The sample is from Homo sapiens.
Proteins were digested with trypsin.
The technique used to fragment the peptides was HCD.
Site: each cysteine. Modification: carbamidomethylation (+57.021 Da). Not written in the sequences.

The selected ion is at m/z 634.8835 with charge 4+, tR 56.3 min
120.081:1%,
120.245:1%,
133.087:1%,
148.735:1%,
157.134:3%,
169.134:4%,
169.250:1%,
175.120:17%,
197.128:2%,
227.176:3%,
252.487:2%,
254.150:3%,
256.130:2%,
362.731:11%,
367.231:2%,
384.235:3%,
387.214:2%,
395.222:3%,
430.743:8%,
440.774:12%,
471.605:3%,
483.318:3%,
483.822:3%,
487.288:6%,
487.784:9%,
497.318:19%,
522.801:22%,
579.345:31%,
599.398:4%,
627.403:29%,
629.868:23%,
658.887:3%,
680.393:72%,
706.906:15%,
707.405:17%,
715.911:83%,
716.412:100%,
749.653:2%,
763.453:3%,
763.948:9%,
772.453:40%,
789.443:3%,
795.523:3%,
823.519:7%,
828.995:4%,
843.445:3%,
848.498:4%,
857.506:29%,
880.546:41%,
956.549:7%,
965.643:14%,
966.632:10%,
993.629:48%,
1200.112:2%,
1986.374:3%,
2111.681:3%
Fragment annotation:
- 120.081: immonium F
- 169.134: int PV-CO
- 175.120: y1
- 197.128: int PV
- 227.176: int LI
- 254.150: int PVG
- 362.731: b6 2+
- 395.222: y6 2+
- 430.743: y7 2+
- 440.774: b8 2+
- 487.288: y8 2+
- 497.318: b9 2+
- 522.801: y9 2+
- 579.345: y10 2+
- 627.403: b5
- 629.868: y11 2+
- 680.393: y12 2+
- 706.906: y13-H2O 2+
- 707.405: y13-H2O 2+ iso1
- 715.911: y13 2+
- 716.412: y13 2+ iso1
- 763.453: y14-H2O 2+
- 772.453: y14 2+
- 789.443: y6
- 823.519: b7
- 828.995: y15 2+
- 843.445: y7-NH3
- 848.498: y16-H2O 2+
- 857.506: y16 2+
- 880.546: b8
- 993.629: b9
Peptide call: MRLILPVGLIATTLAIAPVRFDR
Chance of being right: 0.99
Calculated mass: 2535.5087 Da
Cleavages seen: 14 of 22
Protein's organism: Homo sapiens
Precursor neutral mass: 2535.505 Da
Residues whose order the peaks leave open: M1-L5, P18-D22